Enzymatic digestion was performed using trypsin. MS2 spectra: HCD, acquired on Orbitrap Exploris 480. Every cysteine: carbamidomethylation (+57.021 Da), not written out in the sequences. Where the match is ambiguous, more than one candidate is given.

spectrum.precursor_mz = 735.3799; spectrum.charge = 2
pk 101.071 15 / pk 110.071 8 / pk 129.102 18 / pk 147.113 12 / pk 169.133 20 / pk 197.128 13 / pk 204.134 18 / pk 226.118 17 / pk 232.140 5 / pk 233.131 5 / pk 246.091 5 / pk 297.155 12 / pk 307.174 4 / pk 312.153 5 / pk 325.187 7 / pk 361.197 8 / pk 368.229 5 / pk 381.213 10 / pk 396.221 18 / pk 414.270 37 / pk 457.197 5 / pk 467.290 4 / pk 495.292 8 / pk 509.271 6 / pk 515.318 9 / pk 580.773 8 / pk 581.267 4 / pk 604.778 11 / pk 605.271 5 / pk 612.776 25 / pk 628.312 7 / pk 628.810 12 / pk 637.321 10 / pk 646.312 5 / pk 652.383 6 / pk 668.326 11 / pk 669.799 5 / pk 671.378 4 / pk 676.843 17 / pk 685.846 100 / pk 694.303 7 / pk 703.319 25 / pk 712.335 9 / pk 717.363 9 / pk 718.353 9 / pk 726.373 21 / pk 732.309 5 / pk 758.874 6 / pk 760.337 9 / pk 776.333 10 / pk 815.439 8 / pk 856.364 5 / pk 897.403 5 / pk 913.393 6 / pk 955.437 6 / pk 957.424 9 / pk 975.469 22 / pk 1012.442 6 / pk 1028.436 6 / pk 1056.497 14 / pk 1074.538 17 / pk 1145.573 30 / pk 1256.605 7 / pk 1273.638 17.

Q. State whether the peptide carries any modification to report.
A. No modifications to list.

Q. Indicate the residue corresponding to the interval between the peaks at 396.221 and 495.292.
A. Gap: 99.071 | Match: valine (V) | Residue mass: 99.068

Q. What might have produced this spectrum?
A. VPQAVCYHTPIGK
Match confidence: very high, 99%

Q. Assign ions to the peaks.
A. 101.071 imm Q, 110.071 imm H, 129.102 y(1)-H2O, 147.113 y(1), 169.133 a(2), 197.128 b(2), 204.134 y(2), 226.118 int(PQ), 297.155 int(PQA), 307.174 b(3)-H2O, 325.187 b(3), 368.229 a(4), 396.221 b(4), 414.270 y(4), 495.292 b(5), 515.318 y(5), 628.312 y(11)-H2O^2, 628.810 y(11)-NH3^2, 637.321 y(11)^2, 652.383 y(6), 676.843 y(12)-H2O^2, 685.846 y(12)^2, 726.373 p-H2O^2, 815.439 y(7), 955.437 b(8), 975.469 y(8), 1056.497 b(9), 1074.538 y(9), 1145.573 y(10), 1256.605 y(11)-NH3, 1273.638 y(11)